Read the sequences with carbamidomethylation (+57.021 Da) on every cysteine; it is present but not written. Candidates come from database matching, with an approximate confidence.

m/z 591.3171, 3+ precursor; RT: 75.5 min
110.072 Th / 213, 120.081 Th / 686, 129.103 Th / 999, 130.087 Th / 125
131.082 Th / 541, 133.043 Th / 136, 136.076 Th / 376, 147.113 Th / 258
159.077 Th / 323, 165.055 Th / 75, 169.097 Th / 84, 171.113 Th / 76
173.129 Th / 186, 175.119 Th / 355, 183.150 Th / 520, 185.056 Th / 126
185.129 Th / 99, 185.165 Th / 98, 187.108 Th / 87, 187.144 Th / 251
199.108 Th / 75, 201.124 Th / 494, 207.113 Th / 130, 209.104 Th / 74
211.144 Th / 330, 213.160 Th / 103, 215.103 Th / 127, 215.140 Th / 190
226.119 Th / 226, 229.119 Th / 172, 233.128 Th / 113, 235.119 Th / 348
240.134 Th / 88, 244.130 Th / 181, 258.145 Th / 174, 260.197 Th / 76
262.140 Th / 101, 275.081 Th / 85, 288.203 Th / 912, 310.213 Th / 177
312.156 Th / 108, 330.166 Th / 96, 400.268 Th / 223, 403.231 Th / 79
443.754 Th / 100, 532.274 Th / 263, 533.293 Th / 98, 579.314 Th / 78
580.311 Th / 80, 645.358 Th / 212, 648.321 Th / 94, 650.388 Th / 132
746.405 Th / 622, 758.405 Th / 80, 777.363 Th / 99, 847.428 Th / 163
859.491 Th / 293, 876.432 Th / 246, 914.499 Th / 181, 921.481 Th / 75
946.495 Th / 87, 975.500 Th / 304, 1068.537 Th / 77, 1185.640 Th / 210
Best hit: SAVDLTPIVVEDKEEK (0.99)
PTMs: none
Matched intensity: 26%
Taxon: Mus musculus
Neutral mass: 1770.929 Da
Stretches of unproven order: S1-A2, D4-T6, P7-I8, K13-E15
Fragment matches:
y1-H2O: 129.10
y1-NH3: 130.09
a2: 131.08
y1: 147.11
b2: 159.08
b3-H2O: 240.13
b3: 258.15
y4: 533.29
y5: 648.32
y6: 777.36
y7: 876.43
y8: 975.50
y10: 1185.64

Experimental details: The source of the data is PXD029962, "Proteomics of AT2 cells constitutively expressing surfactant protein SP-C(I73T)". Sampled organism(s): Mus musculus. Proteomic comparison of isolated lung alveolar type 2 cells from postnatal day 21 mice. Mice carry the surfactant protein C I73T knock-in mutation, with or without AT2-specific Emc3 deletion, and are compared with controls. The aim is to see how Emc3 loss changes the proteome altered by the mutation. Sample details: strain: C57BL/6J; material: isolated lung alveolar type 2 cells; genotype: Sftpc I73T knock-in (I73T/CreERT). Protease used: trypsin. Spectra were acquired by HCD fragmentation; the instrument was Q Exactive HF.